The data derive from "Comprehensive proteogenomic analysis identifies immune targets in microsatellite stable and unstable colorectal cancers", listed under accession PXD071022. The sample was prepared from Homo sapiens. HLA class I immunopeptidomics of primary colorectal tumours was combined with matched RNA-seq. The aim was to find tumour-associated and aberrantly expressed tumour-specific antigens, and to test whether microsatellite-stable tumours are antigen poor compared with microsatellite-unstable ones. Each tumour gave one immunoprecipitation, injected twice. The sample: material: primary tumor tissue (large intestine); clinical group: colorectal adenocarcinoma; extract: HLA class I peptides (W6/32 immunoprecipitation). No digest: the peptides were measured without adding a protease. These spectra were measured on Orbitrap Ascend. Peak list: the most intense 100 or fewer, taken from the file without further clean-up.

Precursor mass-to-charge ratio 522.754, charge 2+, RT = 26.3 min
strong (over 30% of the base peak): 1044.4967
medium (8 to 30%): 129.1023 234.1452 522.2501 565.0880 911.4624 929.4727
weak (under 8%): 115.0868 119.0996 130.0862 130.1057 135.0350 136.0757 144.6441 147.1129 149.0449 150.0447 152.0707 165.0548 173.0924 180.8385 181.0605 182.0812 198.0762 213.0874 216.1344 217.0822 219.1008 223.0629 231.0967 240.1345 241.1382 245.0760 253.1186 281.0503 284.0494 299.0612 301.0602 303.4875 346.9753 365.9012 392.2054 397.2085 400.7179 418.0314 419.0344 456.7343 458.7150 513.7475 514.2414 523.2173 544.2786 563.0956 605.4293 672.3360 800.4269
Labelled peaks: {"1044.4967": "p", "911.4624": "y7-H2O", "929.4727": "y7", "129.1023": "y1-H2O", "234.1452": "y2", "136.0757": "immonium Y", "400.7179": "y6^2", "672.3360": "y5", "217.0822": "a2", "800.4269": "y6", "397.2085": "y3", "544.2786": "y4", "514.2414": "p-NH3^2", "392.2054": "y6-NH3^2", "216.1344": "y2-H2O", "513.7475": "p-H2O^2", "245.0760": "b2", "147.1129": "y1", "130.0862": "y1-NH3", "130.1057": "y1-H2O iso1"}
Match: DEKQFYSK
Est. probability: 0.99
Also possible: none found
Modifications: none; Matched intensity: 64%; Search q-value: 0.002; From protein: N-terminal Xaa-Pro-Lys N-methyltransferase 1 (NTMT1, Q9BV86); Protein positions: 8-15; Observed mass: 1043.493 Da; Order not shown by the fragments: none